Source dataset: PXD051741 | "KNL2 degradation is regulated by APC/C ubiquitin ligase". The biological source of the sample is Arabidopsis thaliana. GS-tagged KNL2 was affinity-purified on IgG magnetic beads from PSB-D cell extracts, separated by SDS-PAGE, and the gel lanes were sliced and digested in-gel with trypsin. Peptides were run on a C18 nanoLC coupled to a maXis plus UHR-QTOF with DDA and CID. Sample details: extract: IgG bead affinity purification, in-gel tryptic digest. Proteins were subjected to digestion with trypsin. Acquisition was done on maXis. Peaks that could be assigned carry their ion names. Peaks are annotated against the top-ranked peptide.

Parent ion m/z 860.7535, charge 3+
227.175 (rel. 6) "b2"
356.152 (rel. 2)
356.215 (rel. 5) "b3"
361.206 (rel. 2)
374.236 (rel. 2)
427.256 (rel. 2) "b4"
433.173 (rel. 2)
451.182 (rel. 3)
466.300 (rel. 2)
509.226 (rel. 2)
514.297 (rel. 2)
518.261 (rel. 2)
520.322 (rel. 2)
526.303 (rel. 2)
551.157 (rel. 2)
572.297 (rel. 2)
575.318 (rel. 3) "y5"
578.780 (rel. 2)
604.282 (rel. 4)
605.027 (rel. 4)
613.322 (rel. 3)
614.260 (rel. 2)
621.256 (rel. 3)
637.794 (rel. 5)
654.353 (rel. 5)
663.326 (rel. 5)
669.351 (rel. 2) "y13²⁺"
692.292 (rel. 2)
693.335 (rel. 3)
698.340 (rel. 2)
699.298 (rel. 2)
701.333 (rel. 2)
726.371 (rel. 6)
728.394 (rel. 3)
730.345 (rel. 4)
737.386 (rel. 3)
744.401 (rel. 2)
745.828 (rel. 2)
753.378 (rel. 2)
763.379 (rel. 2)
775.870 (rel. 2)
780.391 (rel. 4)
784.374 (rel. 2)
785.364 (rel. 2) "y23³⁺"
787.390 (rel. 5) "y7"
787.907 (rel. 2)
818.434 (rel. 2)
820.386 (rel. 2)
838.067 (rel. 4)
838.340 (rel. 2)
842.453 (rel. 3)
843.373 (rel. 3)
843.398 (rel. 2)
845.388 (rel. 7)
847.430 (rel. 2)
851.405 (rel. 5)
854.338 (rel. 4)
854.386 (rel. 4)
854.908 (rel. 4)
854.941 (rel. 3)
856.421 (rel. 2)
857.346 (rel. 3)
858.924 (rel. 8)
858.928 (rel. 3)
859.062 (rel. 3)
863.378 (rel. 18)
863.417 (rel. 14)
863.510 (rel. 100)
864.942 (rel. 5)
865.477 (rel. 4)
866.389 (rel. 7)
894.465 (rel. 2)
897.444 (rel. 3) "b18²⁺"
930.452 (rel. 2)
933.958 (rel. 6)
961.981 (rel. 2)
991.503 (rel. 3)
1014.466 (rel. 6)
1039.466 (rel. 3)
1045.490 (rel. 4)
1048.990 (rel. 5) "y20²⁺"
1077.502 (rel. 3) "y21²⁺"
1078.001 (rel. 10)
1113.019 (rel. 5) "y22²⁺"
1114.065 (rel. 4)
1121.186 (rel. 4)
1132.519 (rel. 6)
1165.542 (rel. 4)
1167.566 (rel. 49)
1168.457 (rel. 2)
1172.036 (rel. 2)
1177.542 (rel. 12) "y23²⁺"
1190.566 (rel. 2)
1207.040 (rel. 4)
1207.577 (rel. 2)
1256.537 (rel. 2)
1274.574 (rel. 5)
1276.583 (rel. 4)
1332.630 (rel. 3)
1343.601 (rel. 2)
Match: ILEAGNDSTENVGSVGHIPDLESAR
Estimated confidence: fairly confident
Not ruled out: nothing close
Chemical formula: C107H174N32O42 | Monoisotopic mass: 2579.2463 Da | Bond coverage: 7 of 24 | Order taken from the database: N6-V12, G13-I18, P19-D20, L21-R25